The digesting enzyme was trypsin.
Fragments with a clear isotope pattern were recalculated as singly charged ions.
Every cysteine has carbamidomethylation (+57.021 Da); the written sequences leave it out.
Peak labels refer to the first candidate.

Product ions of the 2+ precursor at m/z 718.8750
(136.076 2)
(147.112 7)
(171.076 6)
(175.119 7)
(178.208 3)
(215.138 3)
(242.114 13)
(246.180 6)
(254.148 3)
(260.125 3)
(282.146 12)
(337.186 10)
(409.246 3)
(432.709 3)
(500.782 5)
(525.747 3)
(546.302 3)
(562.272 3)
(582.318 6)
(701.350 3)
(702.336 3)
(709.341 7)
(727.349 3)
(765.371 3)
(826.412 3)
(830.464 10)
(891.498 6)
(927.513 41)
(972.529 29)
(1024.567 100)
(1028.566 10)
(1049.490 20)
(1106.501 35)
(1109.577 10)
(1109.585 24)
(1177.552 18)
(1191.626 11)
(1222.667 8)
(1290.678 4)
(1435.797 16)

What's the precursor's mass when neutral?
Taking the proton mass 1.00728 off the m/z and then multiplying by 2 gives 1435.735 Da.

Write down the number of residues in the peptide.
Its length is 13 residues.

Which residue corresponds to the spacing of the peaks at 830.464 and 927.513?
gap=97.049; residue=proline (P); residue mass=97.053

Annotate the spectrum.
147.11 y1 +K, 830.46 y7, 927.51 y8 +P, 1024.57 y9 +P, 282.15 b3 +[Gln->pyro-Glu]-QAV, 1177.55 b11, 254.15 a3

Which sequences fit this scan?
[Gln->pyro-Glu]-QAVMPPPSKEEIK [99%]